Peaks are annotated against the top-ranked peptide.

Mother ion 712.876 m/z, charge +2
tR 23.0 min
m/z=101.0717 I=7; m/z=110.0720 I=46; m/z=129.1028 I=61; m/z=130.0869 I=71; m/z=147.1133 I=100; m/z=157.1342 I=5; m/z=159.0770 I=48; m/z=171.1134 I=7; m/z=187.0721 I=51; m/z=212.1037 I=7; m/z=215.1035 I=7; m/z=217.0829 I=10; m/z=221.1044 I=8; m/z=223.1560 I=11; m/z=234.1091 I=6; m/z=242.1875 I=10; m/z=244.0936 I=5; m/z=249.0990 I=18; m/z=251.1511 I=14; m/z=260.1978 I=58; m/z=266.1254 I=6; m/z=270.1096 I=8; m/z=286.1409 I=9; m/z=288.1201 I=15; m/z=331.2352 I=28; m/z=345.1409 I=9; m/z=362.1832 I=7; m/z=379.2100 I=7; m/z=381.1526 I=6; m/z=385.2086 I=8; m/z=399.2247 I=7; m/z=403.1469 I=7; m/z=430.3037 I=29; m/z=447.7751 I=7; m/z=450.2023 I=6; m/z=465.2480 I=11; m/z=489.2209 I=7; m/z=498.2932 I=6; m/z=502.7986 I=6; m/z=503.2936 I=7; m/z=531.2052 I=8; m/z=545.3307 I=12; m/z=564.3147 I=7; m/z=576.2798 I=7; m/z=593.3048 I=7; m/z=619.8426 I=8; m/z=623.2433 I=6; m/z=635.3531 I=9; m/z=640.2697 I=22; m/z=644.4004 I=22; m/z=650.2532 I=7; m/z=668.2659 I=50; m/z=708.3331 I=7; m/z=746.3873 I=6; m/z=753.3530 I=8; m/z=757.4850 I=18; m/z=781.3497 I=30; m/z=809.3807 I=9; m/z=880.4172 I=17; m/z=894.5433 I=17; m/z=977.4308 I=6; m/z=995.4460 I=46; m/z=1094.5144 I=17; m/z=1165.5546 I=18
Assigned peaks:
y_1+ +K 147.1133
y_2+ +L 260.1978
y_3+ +A 331.2352
y_4+ +V 430.3037
y_5+ +D 545.3307
y_6+ +V 644.4004
y_7+ +I 757.4850
y_8+ +H 894.5433
y_8++ 447.7751
y_11++ +TDQ 619.8426
b_2+ +DA 187.0721
b_3+ +T 288.1201
b_4+ +D 403.1469
b_5+ +Q 531.2052
b_6+ +H 668.2659
b_7+ +I 781.3497
b_8+ +V 880.4172
b_9+ +D 995.4460
b_10+ +V 1094.5144
b_11+ +A 1165.5546
y_1-H2O+ 129.1028
y_1-NH3+ 130.0869
y_2-H2O+ 242.1875
y_9-H2O++ 502.7986
y_9-NH3++ 503.2936
b_3-H2O+ 270.1096
b_6-H2O+ 650.2532
b_9-H2O+ 977.4308
b_9-H2O++ 489.2209
a_2+ 159.0770
a_6+ 640.2697
a_7+ 753.3530
internal-VA 171.1134
internal-VD 215.1035
internal-TD 217.0829
internal-HI-CO 223.1560
internal-DQ 244.0936
internal-HI 251.1511
internal-QH 266.1254
internal-DVA 286.1409
internal-TDQ 345.1409
internal-QHI 379.2100
internal-DQH 381.1526
internal-VDVA 385.2086
internal-DVAL 399.2247
internal-HIVD 465.2480
immonium Q 101.0717
immonium H 110.0720
Best candidate: DATDQHIVDVALK
Estimated confidence: 0.99
Close rivals: none in contention
PTMs: none; Bonds covered: 11 of 12; From protein: Collagen alpha-2(IX) chain (COL9A2, Q14055); Location: 519-531; Species: Homo sapiens; Precursor neutral mass: 1423.737 Da

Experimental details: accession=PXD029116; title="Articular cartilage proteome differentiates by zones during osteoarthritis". The sample originates from Homo sapiens. Proteins were digested with trypsin. Acquisition instrument: Q Exactive.